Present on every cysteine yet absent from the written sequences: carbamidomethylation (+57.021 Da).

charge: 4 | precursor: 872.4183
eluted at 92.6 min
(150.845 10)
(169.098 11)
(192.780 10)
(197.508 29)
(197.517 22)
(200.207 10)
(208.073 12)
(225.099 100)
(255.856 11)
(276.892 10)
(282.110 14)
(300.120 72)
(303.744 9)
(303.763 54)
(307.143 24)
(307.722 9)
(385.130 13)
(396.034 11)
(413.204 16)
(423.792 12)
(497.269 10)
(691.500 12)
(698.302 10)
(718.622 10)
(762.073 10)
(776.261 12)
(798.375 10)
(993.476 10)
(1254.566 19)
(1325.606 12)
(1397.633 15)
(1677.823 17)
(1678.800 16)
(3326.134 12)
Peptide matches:
#1 SHCIAEVKEDDLPSDLPALAADFAEDKEICK - very likely, 90%
Mods: only the fixed ones
Calculated mass: 3485.6331 Da
From protein: Albumin (ALB, P35747)
Species: Equus caballus
Labelled peaks: 225.099 -> b_2; 282.110 -> int. PSD-H2O; 300.120 -> int. PSD; 307.143 -> y_2; 385.130 -> b_3; 413.204 -> int. DLPS; 698.302 -> b_6; 1254.566 -> y_10; 1325.606 -> y_11; 1397.633 -> b_12; 1677.823 -> y_15

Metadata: The origin of the sample is Equus caballus. Sample details: material: dental pulp of cheek tooth; extract: guanidine hydrochloride extract. The digesting enzyme was trypsin. Mass spectrometer: Q Exactive HF.